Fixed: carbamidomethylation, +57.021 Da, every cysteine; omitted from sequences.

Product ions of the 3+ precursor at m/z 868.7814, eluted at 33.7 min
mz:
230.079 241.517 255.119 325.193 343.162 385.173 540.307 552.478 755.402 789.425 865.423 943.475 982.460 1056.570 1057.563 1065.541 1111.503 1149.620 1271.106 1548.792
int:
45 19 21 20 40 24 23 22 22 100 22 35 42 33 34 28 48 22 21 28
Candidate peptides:
- KNLEEISEIPVQLETSNDGIGYR (confidence 0.60)
Precursor neutral mass: 2603.322 Da
Peak assignments: y9 = 982.460, y10 +E = 1111.503, b8 = 943.475, internal DGIG = 343.162

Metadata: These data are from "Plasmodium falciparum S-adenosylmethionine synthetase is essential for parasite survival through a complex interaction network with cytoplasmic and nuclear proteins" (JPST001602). Recorded for this sample: organism: Plasmodium falciparum; strain: NF54; extract: streptavidin pull-down of biotinylated proteins; method: nanoLC-MS/MS Orbitrap Exploris 480 DDA positive mode. The proteins were cleaved with trypsin. The experiment used HCD for fragmentation.